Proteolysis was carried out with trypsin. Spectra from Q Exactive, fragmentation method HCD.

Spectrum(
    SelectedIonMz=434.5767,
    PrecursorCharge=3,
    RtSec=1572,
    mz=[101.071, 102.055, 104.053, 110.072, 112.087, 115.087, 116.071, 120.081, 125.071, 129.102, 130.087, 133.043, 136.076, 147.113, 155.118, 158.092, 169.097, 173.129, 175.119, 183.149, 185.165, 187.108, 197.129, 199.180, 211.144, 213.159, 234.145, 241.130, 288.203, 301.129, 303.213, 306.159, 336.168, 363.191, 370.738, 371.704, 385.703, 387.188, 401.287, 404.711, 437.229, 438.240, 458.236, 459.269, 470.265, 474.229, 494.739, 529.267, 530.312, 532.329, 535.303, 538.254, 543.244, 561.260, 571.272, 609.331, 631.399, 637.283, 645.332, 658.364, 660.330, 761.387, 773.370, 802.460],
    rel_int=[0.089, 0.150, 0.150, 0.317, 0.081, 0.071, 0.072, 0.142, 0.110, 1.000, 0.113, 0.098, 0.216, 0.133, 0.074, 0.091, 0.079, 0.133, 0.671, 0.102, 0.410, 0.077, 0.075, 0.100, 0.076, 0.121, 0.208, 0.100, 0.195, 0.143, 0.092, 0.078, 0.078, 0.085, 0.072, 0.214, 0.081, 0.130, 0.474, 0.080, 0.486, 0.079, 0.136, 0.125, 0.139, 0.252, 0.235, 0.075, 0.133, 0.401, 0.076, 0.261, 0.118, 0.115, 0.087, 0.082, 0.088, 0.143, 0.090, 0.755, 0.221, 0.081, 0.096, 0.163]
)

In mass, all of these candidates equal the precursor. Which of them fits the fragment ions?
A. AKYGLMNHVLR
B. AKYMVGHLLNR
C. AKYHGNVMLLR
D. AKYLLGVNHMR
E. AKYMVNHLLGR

Option: C; peptide: AKYHGNVMLLR. The b and y ions that match come to 4 for A, 2 for B, 9 for C, 3 for D and 2 for E.

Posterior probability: 0.99
Marked peaks: 104.053 (imm. M), 110.072 (imm. H), 112.087 (imm. R-NH3), 136.076 (imm. Y), 158.092 (y1-NH3), 175.119 (y1), 288.203 (y2), 336.168 (b6^2+), 385.703 (b7^2+), 401.287 (y3), 470.265 (y8^2+), 532.329 (y4), 631.399 (y5), 802.460 (y7)